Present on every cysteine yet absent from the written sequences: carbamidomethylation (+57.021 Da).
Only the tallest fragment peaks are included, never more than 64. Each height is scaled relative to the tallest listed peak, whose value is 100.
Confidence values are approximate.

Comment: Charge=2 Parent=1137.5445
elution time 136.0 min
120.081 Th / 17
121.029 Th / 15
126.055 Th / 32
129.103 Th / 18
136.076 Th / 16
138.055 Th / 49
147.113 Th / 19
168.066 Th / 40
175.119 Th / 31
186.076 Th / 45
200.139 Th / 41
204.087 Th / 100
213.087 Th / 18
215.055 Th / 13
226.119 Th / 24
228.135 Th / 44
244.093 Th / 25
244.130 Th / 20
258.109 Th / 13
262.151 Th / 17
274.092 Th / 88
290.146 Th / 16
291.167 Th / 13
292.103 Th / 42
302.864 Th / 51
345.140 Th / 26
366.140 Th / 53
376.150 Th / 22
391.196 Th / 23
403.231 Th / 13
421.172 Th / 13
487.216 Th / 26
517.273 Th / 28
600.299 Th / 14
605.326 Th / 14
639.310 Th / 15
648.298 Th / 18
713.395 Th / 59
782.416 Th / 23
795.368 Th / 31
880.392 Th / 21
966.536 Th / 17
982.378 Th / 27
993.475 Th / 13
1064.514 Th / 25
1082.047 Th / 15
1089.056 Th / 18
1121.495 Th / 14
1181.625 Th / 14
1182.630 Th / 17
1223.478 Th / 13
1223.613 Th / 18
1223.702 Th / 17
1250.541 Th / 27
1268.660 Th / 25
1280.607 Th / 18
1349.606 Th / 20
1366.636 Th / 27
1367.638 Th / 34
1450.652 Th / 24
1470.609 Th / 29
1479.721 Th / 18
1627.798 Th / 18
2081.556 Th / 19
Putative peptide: NIYQEFLSSQALS[Phospho]PVNIDR
Estimated probability: 99%
Runners-up: none in contention
PTMs: phosphorylation on S13 | Elemental formula: C97H153N26O35P | Matched intensity: 36% | Bond coverage: 13 of 18 | Protein's organism: Homo sapiens | Neutral mass: 2273.074 Da | Residues the ladder does not order: N1-I2, Q4-E5, S8-Q10, P14-V15
Peaks accounted for:
120.081 Th / 17 = imm. F
121.029 Th / 15 = unknown
126.055 Th / 32 = unknown
129.103 Th / 18 = unknown
136.076 Th / 16 = imm. Y
138.055 Th / 49 = unknown
147.113 Th / 19 = unknown
168.066 Th / 40 = unknown
175.119 Th / 31 = y1
186.076 Th / 45 = unknown
200.139 Th / 41 = a2
204.087 Th / 100 = unknown
213.087 Th / 18 = unknown
215.055 Th / 13 = unknown
226.119 Th / 24 = unknown
228.135 Th / 44 = b2
244.093 Th / 25 = unknown
244.130 Th / 20 = unknown
258.109 Th / 13 = unknown
262.151 Th / 17 = unknown
274.092 Th / 88 = unknown
290.146 Th / 16 = y2
291.167 Th / 13 = unknown
292.103 Th / 42 = unknown
302.864 Th / 51 = unknown
345.140 Th / 26 = unknown
366.140 Th / 53 = unknown
376.150 Th / 22 = unknown
391.196 Th / 23 = b3
403.231 Th / 13 = y3
421.172 Th / 13 = int. YQE
487.216 Th / 26 = unknown
517.273 Th / 28 = y4
600.299 Th / 14 = unknown
605.326 Th / 14 = unknown
639.310 Th / 15 = unknown
648.298 Th / 18 = b5
713.395 Th / 59 = y6
782.416 Th / 23 = y7-H3PO4
795.368 Th / 31 = b6
880.392 Th / 21 = y7
966.536 Th / 17 = y9-H3PO4
982.378 Th / 27 = unknown
993.475 Th / 13 = y8
1064.514 Th / 25 = y9
1082.047 Th / 15 = unknown
1089.056 Th / 18 = unknown
1121.495 Th / 14 = unknown
1181.625 Th / 14 = y11-H3PO4
1182.630 Th / 17 = y11-H3PO4 isotope
1223.478 Th / 13 = unknown
1223.613 Th / 18 = unknown
1223.702 Th / 17 = unknown
1250.541 Th / 27 = unknown
1268.660 Th / 25 = y12-H3PO4
1280.607 Th / 18 = unknown
1349.606 Th / 20 = y12-NH3
1366.636 Th / 27 = y12
1367.638 Th / 34 = y12 isotope
1450.652 Th / 24 = unknown
1470.609 Th / 29 = unknown
1479.721 Th / 18 = y13
1627.798 Th / 18 = unknown
2081.556 Th / 19 = unknown

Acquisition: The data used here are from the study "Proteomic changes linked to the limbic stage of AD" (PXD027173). Origin (species): Homo sapiens. Proteins were subjected to digestion with trypsin. The measurements used Q Exactive HF as the mass spectrometer and HCD for fragmentation.